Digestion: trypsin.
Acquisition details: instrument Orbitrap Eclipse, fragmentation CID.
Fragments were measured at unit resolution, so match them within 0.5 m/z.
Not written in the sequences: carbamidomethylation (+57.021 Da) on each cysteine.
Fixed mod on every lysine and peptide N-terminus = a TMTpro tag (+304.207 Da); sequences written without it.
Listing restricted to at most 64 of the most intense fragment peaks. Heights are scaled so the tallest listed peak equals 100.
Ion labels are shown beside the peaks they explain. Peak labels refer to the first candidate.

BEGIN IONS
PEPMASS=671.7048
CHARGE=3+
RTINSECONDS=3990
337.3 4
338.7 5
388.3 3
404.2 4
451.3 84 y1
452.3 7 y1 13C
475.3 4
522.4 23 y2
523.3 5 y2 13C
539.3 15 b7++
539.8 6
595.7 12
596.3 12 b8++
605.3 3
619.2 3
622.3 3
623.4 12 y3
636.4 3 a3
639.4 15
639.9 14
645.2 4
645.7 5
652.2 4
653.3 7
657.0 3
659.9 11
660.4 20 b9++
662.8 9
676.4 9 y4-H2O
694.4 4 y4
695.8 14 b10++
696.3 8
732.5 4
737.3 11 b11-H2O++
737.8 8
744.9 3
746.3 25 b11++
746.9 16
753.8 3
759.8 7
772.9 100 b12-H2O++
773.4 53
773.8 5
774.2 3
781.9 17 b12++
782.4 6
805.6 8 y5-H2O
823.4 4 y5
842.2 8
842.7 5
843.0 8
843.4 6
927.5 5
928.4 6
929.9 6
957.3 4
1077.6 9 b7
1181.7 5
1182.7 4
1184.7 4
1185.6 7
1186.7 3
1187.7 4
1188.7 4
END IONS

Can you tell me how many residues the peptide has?
The peptide has 13 residues.

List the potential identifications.
TEEGLNELEATAK, probability 0.99

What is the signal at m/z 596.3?
The identity of the m/z 596.3 peak is b8++: the first 8 residues (TEEGLNEL), charge 2+.